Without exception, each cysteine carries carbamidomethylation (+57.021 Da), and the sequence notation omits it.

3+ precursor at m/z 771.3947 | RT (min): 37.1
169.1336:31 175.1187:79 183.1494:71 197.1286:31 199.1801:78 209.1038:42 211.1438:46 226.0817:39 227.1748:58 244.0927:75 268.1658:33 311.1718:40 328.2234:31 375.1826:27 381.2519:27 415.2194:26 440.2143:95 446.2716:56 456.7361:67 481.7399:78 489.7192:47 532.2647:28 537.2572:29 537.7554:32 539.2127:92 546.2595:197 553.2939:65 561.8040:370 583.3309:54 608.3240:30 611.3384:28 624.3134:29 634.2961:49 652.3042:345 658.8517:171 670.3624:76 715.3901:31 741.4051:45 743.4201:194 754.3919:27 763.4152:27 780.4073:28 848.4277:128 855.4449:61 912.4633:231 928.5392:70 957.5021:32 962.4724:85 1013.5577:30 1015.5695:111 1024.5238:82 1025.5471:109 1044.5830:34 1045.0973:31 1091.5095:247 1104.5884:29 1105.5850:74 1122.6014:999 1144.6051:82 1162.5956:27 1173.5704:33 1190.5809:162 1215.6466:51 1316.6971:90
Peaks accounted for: {"175.1187": "y1", "446.2716": "y4", "583.3309": "y5", "670.3624": "y6", "741.4051": "y7", "855.4449": "y8", "912.4633": "y9", "456.7361": "y9 2+", "1025.5471": "y10", "1122.6014": "y11", "561.8040": "y11 2+", "611.3384": "y12 2+", "652.3042": "b6", "375.1826": "b7 2+", "848.4277": "b8", "962.4724": "b9", "481.7399": "b9 2+", "1091.5095": "b10", "546.2595": "b10 2+", "1190.5809": "b11", "1104.5884": "y11-H2O", "1105.5850": "y11-NH3", "553.2939": "y11-NH3 2+", "634.2961": "b6-H2O", "537.2572": "b10-H2O 2+", "624.3134": "a6", "169.1336": "internal PV-CO", "183.1494": "internal LP-CO", "197.1286": "internal PV", "211.1438": "internal LP", "226.0817": "internal NE-H2O", "244.0927": "internal NE", "268.1658": "internal PLG", "311.1718": "internal PVN", "440.2143": "internal PVNE", "537.7554": "b10-H2O 2+ 13C"}
Potential peptides:
  GTDHQLPVNEVPLGNASHGLTR | 0.99
Calculated monoisotopic mass: 2311.1669 Da
Error: -2.0 ppm
Matched intensity: 72%
Backbone bonds with an ion: 14 of 21
Species: Frankia alni
Measured neutral mass: 2311.162 Da

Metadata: The specimen is from Frankia alni ACN14a. Recorded for this sample: strain: ACN14a. Digestion enzyme: trypsin. Instrument used: Q Exactive.